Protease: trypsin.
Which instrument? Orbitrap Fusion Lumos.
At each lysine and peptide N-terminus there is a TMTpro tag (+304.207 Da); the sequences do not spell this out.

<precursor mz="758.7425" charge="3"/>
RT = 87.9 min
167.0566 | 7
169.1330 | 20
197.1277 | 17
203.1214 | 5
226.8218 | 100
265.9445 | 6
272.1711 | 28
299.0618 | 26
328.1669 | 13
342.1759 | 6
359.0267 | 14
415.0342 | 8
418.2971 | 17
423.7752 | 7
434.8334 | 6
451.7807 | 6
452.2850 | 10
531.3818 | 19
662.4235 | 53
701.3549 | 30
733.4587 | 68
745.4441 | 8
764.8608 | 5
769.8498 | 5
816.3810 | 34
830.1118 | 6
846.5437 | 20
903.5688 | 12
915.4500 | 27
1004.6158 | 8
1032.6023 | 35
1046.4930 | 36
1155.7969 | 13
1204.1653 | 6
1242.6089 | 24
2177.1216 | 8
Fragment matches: 272.1711 [y2] | 701.3549 [y6] | 816.3810 [y7] | 915.4500 [y8] | 1046.4930 [y9] | 1242.6089 [y11] | 418.2971 [b1] | 531.3818 [b2] | 662.4235 [b3] | 733.4587 [b4] | 846.5437 [b5] | 903.5688 [b6] | 1032.6023 [b7] | 342.1759 [y6-H2O^2+] | 1004.6158 [a7] | 169.1330 [internal PV-CO] | 197.1277 [internal PV] | 328.1669 [internal PVM]
ID: LLMAIGEPVMVDTAQEPR (confidence 99%)
Theoretical neutral mass: 2273.2084 Da
Error: -1.2 ppm
Observed mass: 2273.206 Da
Stretches of unproven order: P8-V9, T13-E16, P17-R18